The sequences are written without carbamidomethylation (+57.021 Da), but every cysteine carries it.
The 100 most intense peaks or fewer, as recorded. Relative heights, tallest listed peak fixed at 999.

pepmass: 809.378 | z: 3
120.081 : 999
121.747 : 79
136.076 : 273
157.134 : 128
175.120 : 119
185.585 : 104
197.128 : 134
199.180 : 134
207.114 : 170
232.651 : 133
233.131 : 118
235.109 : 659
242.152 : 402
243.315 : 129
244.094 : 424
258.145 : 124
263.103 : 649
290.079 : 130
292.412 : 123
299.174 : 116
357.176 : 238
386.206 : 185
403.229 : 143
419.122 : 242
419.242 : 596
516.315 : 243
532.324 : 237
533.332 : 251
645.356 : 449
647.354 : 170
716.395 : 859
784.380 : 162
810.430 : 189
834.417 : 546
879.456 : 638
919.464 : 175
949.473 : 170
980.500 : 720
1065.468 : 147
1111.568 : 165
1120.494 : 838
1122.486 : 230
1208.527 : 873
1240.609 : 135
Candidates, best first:
1. ALNEIDAGICEEMTYAEIQQK, 0.90
Mods: only the fixed ones | Calculated mass: 2425.1141 Da | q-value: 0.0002 | Observed mass: 2425.112 Da | Order taken from the database: A1-N3, E4-G8, I9-M13, Q19-K21
Interpreted peaks: {"403.229": "y3", "516.315": "y4", "645.356": "y5", "716.395": "y6", "879.456": "y7", "980.500": "y8", "299.174": "b3", "784.380": "b8", "258.145": "y2-NH3", "386.206": "y3-NH3", "157.134": "a2", "242.152": "int AGI", "244.094": "int DAG", "357.176": "int LNE", "419.122": "int CEE", "136.076": "imm. Y"}

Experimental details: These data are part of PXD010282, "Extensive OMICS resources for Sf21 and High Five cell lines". The study covers Spodoptera frugiperda and Trichoplusia ni. Conditions of this sample: strain: High Five; material: cells; extract: tryptic peptides, high pH reversed-phase prefractionated; method: MaxQuant Andromeda peak list, HCD FTMS. Proteins were proteolysed with trypsin. The software merged each recognised isotope cluster into one peak at charge 1.